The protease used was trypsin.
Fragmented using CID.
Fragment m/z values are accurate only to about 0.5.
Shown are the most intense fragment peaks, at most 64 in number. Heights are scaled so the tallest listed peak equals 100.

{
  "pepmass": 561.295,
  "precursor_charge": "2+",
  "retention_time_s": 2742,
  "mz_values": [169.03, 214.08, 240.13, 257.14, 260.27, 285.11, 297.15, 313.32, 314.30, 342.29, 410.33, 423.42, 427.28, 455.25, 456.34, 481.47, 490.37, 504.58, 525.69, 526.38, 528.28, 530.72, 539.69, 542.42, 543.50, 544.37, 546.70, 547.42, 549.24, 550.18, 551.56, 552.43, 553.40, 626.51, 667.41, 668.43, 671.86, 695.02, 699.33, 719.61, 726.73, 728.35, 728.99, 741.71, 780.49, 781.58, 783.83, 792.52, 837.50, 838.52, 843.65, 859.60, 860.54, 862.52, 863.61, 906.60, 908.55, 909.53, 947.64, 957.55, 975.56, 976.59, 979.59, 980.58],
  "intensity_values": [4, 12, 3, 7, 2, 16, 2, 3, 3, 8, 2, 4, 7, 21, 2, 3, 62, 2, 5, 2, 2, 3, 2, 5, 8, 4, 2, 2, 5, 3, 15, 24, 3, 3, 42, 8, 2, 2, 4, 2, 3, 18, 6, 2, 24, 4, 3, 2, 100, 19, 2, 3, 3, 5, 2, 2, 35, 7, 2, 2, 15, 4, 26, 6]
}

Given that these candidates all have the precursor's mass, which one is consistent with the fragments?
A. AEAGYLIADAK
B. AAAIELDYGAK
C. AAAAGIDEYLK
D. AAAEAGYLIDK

Option: C; peptide: AAAAGIDEYLK.

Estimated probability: 99%
Peaks accounted for: 260.27 y2 | 423.42 y3 | 667.41 y5 | 780.49 y6 | 837.50 y7 | 908.55 y8 | 979.59 y9 | 490.37 y9++ | 214.08 b3 | 285.11 b4 | 342.29 b5 | 455.25 b6 | 699.33 b8 | 862.52 b9 | 975.56 b10 | 957.55 b10-H2O | 257.14 a4 | 456.34 b6 isotope | 668.43 y5 isotope | 781.58 y6 isotope | 838.52 y7 isotope | 863.61 b9 isotope | 909.53 y8 isotope | 976.59 b10 isotope | 980.58 y9 isotope